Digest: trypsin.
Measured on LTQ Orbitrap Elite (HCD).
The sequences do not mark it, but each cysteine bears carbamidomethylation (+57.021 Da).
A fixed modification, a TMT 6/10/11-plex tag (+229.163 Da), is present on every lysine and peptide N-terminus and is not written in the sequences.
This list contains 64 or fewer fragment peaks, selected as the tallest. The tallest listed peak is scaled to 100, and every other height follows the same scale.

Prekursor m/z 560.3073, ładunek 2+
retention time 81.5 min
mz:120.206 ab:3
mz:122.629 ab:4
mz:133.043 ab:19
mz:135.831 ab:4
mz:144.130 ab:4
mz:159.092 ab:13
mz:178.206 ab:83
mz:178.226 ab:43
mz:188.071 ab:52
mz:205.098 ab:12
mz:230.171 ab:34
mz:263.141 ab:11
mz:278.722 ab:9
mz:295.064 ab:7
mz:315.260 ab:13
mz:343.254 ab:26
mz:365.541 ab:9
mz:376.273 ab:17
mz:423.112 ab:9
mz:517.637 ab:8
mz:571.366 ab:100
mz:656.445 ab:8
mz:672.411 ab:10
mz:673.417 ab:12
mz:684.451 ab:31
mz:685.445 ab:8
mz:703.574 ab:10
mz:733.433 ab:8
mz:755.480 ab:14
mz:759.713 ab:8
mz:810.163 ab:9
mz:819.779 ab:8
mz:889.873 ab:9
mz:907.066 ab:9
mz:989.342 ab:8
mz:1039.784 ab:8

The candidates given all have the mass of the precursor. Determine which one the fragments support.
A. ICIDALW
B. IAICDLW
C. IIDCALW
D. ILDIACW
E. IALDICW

D (ILDIACW).

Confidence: confident
Labelled peaks:
ion	m/z
imm(C(cam))	133.043
imm(W)	159.092
y1	205.098
cleaved tag	230.171
a1	315.260
b1	343.254
b3	571.366
b4	684.451
b5	755.480